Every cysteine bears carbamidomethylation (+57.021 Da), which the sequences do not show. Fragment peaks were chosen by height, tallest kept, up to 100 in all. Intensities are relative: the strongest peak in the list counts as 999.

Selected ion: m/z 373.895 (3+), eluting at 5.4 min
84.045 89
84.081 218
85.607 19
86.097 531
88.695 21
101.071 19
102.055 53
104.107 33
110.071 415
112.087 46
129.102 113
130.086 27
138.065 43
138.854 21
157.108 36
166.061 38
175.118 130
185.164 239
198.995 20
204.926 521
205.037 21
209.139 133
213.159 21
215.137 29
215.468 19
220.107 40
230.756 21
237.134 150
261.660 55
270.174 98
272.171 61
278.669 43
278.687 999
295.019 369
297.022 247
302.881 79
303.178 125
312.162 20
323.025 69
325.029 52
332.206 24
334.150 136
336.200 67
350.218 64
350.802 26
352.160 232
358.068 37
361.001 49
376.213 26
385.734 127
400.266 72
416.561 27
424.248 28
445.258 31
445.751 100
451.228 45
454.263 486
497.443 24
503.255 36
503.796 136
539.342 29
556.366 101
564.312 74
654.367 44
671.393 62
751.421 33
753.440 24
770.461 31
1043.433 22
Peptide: LVHVDKRPR (99%)
Mods: none
Molecular formula: C49H86N18O12
Monoisotopic mass: 1118.6673 Da
Intensity explained: 65%
Backbone bonds with an ion: 7 of 8
Protein: Titin (Ttn, A2ASS6)
Order not shown by the fragments: K6-R7
Assigned peaks: y4^2+ 278.687, immonium L/I 86.097, y7^2+ 454.263, immonium H 110.071, a2 185.164, internal HVD 352.160, immonium K-NH3 84.081, internal VH 237.134, y8^2+ 503.796, internal VH-CO 209.139, y1 175.118, y6^2+ 385.734, y7^3+ 303.178, y4 556.366, y7-NH3^2+ 445.751, y4-NH3^2+ 270.174, b5 564.312, y5^2+ 336.200, b3 350.218, y5 671.393, y2 272.171, immonium R-NH3 112.087, internal VHVD 451.228, y5-NH3 654.367, y1-H2O 157.108, y6 770.461, y7-H2O^2+ 445.258, y4-NH3 539.342, b3-H2O 332.206, y6-NH3 753.440, b2 213.159

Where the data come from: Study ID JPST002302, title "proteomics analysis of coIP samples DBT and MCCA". Taxon: Mus musculus. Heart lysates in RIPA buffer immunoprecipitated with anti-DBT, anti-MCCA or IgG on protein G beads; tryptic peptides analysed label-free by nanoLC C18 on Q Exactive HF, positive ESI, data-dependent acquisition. The sample: genotype: wild type; treatment: anti-MCCA antibody pull-down. Cleavage enzyme: trypsin. Tandem mass spectra were obtained by HCD.